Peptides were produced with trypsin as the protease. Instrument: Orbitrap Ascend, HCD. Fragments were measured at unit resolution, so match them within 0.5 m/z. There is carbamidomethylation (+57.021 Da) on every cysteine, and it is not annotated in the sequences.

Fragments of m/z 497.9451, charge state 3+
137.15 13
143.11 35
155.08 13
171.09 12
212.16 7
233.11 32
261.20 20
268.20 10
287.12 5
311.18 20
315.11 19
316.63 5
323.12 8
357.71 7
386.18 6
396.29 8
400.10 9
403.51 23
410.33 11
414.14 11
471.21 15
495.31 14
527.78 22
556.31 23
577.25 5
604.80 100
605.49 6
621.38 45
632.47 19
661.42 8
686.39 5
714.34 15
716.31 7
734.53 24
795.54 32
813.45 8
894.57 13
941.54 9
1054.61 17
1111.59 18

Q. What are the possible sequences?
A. GLLPGCVYHVQLK[+8.0142]
Estimated confidence: 0.99
Not ruled out: nothing close

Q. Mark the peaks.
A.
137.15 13 y1-18
143.11 35 a2
155.08 13 y1
171.09 12 b2
212.16 7 ?
233.11 32 ?
261.20 20 ?
268.20 10 y2
287.12 5 ?
311.18 20 ?
315.11 19 ?
316.63 5 y5^2
323.12 8 ?
357.71 7 ?
386.18 6 ?
396.29 8 y3
400.10 9 ?
403.51 23 ?
410.33 11 a5
414.14 11 ?
471.21 15 ?
495.31 14 y4
527.78 22 y8^2
556.31 23 y9^2
577.25 5 ?
604.80 100 y10^2
605.49 6 ?
621.38 45 ?
632.47 19 y5
661.42 8 y11^2
686.39 5 ?
714.34 15 ?
716.31 7 ?
734.53 24 ?
795.54 32 y6
813.45 8 ?
894.57 13 y7
941.54 9 ?
1054.61 17 y8
1111.59 18 y9

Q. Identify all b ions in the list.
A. b2.

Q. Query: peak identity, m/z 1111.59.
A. m/z 1111.59 = y9; the last 9 residues (GCVYHVQLK), charge 1+.